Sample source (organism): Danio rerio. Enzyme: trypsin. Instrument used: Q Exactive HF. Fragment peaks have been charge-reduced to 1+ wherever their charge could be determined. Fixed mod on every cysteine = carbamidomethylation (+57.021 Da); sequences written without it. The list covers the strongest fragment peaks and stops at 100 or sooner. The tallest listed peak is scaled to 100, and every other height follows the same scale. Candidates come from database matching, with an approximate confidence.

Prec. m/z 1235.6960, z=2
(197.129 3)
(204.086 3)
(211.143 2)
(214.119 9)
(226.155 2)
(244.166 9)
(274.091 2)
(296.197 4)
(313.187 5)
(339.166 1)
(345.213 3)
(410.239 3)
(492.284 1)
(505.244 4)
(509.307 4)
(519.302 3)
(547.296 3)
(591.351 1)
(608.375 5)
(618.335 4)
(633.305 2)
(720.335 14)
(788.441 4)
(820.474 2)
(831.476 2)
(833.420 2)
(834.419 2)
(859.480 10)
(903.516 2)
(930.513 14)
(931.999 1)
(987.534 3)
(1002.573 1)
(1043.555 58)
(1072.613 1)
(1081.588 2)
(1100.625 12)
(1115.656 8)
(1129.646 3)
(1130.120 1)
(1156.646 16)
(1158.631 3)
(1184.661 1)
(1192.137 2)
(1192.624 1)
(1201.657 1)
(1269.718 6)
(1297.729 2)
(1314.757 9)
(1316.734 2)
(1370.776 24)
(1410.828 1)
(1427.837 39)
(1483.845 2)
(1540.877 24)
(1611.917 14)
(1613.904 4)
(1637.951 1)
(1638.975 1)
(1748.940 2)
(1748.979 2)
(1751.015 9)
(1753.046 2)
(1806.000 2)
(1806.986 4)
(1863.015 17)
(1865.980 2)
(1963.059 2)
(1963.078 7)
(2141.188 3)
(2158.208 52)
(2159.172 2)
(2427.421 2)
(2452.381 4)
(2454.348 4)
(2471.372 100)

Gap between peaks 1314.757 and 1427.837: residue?
The match is leucine or isoleucine (L/I): gap 113.080, residue mass 113.084.

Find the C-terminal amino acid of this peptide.
The residue is lysine (K).

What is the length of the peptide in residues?
The peptide is 24 residues long.

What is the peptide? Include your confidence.
VNVPVVGGHAGITIIPLISQCTPK (confidence 0.99)

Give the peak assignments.
* 1043.56 = y9
* 2158.21 = y21
* 1427.84 = b15
* 1540.88 = y14
* 1370.78 = y12
* 1863.02 = y18
* 1156.65 = y10
* 720.34 = y6
* 1611.92 = y15
* 930.51 = b10
* 1100.63 = b12
* 859.48 = b9
* 244.17 = y2
* 1314.76 = b14
* 214.12 = b2
* 1269.72 = y11
* 313.19 = b3
* 608.38 = b6
* 296.20 = int VPV
* 509.31 = b5
* 505.24 = y4
* 345.21 = y3
* 987.53 = b11
* 2141.19 = y21-NH3
* 197.13 = int VP
* 410.24 = b4
* 547.30 = int PVVGGH
* 903.52 = y17++
* 1748.98 = y16
* 1483.85 = y13
* 226.16 = y2-H2O
* 1297.73 = b14-NH3
* 633.31 = y5
* 833.42 = y7
* 211.14 = int IP
* 1806.00 = y17
* 1637.95 = b17
* 492.28 = b5-NH3
* 932.00 = y18++
* 1201.66 = b13
* 1410.83 = b15-NH3
* 591.35 = b6-NH3
* 1184.66 = b13-NH3

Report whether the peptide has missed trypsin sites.
The peptide contains none.

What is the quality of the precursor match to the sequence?
Expected m/z 1235.6962; deviation -0.1 ppm.

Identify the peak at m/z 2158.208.
The ion y21 gives the peak at m/z 2158.208; it corresponds to the last 21 residues (PVVGGHAGITIIPLISQCTPK), charge 1+.